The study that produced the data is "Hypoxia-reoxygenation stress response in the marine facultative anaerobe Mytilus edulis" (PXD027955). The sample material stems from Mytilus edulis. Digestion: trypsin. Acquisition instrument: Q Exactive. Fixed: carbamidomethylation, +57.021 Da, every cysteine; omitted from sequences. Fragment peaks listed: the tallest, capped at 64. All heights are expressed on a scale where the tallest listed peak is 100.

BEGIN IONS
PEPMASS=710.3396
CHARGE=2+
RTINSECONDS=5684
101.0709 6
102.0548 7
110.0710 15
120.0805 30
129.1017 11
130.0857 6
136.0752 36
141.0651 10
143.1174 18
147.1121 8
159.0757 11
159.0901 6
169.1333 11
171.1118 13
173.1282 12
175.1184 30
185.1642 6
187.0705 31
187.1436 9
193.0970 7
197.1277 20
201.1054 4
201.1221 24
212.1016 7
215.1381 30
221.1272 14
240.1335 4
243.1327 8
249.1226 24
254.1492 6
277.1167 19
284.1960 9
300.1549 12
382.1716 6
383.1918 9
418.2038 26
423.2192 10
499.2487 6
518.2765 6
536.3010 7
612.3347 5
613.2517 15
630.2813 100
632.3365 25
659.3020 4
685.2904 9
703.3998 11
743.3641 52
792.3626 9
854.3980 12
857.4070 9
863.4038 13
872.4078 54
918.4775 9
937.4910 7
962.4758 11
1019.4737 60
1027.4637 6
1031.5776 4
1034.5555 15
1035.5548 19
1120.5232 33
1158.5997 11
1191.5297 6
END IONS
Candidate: GELTFELPDNER
How sure: 99%
Chemical formula: C61H94N16O23
Theoretical neutral mass: 1418.6678 Da
Mass error: -2.2 ppm
Backbone bonds with an ion: 8 of 11
Measured neutral mass: 1418.665 Da
Order taken from the database: G1-E2, P8-D9, N10-E11
Assigned peaks:
| m/z | ion |
|---|---|
| 630.2813 | y5 |
| 1019.4737 | y8 |
| 872.4078 | y7 |
| 743.3641 | y6 |
| 1120.5232 | y9 |
| 187.0705 | b2 |
| 175.1184 | y1 |
| 120.0805 | imm F |
| 215.1381 | internal-LT |
| 418.2038 | y3 |
| 249.1226 | internal-TF |
| 197.1277 | internal-LT-H2O |
| 277.1167 | internal-FE |
| 613.2517 | y5-NH3 |
| 221.1272 | internal-TF-CO |
| 300.1549 | b3 |
| 854.3980 | y7-H2O |
| 159.0757 | a2 |
| 187.1436 | internal-LT-CO |
| 383.1918 | b4-H2O |
| 243.1327 | internal-EL |
| 102.0548 | imm E |
| 659.3020 | b6-H2O |